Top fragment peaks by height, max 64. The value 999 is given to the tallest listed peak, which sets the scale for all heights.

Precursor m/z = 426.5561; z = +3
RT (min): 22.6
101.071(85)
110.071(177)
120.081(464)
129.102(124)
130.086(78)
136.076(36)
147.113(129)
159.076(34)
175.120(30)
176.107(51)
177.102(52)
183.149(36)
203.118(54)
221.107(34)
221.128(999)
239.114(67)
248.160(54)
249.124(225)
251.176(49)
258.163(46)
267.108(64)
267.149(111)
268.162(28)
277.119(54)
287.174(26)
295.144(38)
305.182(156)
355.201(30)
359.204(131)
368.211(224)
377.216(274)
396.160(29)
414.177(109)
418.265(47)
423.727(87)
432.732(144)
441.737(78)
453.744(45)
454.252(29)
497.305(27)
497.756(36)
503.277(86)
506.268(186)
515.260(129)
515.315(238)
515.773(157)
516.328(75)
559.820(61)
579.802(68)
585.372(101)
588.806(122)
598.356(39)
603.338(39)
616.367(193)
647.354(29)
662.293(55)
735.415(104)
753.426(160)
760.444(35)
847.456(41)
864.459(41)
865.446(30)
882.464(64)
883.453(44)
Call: TFFEHTPIGTK
Confidence: tentative, 50%
Alternatives: TFFEHTPLGTK, tentative, 50%
Leucine and isoleucine cannot be told apart here.
Measured neutral mass: 1276.646 Da
Fragment assignments, taking the likeliest candidate:
147.113,y1+
248.160,y2+
305.182,y3+
418.265,y4+
515.315,y5+
258.163,y5++
616.367,y6+
753.426,y7+
377.216,y7++
882.464,y8+
441.737,y8++
588.806,y10++
249.124,b2+
662.293,b5+
129.102,y1-H2O+
130.086,y1-NH3+
287.174,y3-H2O+
497.305,y5-H2O+
598.356,y6-H2O+
735.415,y7-H2O+
368.211,y7-H2O++
864.459,y8-H2O+
865.446,y8-NH3+
432.732,y8-H2O++
506.268,y9-H2O++
579.802,y10-H2O++
221.128,a2+
159.076,internal GT
239.114,internal HT
267.108,internal EH
267.149,internal FF-CO
277.119,internal FE
295.144,internal FF
414.177,internal FEH
110.071,imm(H)
120.081,imm(F)

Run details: The sample was prepared from Akkermansia muciniphila ATCC BAA-835. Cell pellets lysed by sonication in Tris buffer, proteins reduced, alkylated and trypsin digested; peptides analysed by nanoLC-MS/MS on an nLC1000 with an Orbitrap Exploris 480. Peptides were produced with trypsin as the protease. The fragmentation method was HCD, and the measurements were made on Orbitrap Exploris 480.